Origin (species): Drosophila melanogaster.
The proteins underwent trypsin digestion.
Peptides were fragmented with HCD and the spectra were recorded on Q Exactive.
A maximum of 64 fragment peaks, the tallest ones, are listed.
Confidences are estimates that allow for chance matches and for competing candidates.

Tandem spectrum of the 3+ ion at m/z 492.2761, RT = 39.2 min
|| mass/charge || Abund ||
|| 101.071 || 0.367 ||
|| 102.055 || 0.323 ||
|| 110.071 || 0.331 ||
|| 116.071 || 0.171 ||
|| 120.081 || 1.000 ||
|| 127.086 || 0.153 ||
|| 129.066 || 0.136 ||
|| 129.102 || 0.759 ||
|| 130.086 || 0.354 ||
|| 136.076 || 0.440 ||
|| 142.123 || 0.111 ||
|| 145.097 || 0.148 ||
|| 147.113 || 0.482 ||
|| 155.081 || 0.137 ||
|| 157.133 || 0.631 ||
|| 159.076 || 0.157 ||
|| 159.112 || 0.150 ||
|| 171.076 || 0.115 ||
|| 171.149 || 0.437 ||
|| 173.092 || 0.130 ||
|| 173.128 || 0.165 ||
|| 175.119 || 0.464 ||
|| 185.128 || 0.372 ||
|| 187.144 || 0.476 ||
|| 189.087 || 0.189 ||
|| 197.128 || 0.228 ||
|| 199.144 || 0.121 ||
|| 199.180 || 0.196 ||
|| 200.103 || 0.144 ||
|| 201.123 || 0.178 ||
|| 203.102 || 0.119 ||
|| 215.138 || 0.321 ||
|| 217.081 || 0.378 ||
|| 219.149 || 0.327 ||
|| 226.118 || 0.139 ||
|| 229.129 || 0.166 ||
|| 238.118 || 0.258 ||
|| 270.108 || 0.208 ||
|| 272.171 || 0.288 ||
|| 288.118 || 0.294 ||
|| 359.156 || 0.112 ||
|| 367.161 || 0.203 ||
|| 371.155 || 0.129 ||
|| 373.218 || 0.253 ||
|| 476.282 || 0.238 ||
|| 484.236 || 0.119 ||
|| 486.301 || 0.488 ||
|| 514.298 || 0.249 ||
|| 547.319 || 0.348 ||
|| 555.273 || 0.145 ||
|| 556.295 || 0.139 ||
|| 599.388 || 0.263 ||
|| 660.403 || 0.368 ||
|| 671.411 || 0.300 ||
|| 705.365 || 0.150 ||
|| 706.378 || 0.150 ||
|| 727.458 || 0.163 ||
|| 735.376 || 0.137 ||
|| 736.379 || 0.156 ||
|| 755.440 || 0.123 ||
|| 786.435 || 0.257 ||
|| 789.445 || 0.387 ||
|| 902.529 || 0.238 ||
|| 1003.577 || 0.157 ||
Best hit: LATDATLELASNKK (0.99)
Chemical formula: C63H111N17O23
Share of listed intensity explained: 32%
Bonds covered: 8 of 13
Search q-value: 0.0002
Source protein: Ribosomal L1 domain-containing protein CG13096 (CG13096, Q9VLK2)
Species: Drosophila melanogaster
Observed mass: 1473.806 Da
Order not fixed by the main ion series: L1-A2, T3-A5, S11-K13
Annotated peaks:
m/z 102.055: E immonium
m/z 129.102: y1-H2O
m/z 130.086: y1-NH3
m/z 147.113: y1
m/z 157.133: a2
m/z 185.128: b2
m/z 270.108: int(ATD-H2O)
m/z 288.118: int(ATD)
m/z 359.156: int(ATDA)
m/z 476.282: y4
m/z 547.319: y5
m/z 555.273: b6-H2O
m/z 660.403: y6
m/z 789.445: y7
m/z 902.529: y8
m/z 1003.577: y9